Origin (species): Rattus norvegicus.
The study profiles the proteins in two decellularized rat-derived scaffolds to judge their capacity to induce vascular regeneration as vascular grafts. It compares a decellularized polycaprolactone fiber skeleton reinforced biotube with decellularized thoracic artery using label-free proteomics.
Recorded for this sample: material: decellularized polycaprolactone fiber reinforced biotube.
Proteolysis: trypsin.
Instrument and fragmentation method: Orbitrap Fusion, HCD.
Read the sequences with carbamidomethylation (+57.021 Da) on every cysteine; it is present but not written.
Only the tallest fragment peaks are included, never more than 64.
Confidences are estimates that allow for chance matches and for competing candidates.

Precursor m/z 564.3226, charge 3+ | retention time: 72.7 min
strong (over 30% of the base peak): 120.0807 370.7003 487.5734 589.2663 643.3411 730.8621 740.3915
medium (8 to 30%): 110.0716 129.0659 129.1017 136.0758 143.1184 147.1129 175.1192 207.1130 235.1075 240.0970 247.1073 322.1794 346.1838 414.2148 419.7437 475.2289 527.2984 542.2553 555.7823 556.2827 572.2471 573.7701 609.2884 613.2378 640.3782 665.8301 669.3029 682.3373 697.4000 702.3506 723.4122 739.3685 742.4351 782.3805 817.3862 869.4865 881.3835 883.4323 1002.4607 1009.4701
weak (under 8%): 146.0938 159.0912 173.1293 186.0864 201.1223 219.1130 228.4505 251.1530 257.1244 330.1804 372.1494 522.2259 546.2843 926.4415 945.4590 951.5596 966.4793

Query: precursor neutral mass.
(m/z − 1.00728) × 3 = 1689.946 Da.

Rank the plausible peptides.
  LYHILTPLPPEELR, 99%

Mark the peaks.
imm H 110.0716
imm Y 136.0758
y(1) 175.1192
y(5)++ 322.1794
y(6)++ 370.7003
b(3) 414.2148
b(7)++ 419.7437
b(4) 527.2984
y(4) 546.2843
b(5) 640.3782
y(5) 643.3411
b(6)-H2O 723.4122
y(6) 740.3915
b(8) 951.5596

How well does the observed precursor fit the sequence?
From the calculated m/z, 564.3224, an error of +0.3 ppm follows.

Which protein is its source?
Polynucleotide 5'-hydroxyl-kinase NOL9 (Nol9, A0A8I5YBW7), residues 638 to 651.

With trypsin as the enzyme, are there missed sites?
No missed sites.

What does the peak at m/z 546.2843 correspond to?
The peak at m/z 546.2843 comes from y(4), that is, the last 4 residues (EELR), charge 1+.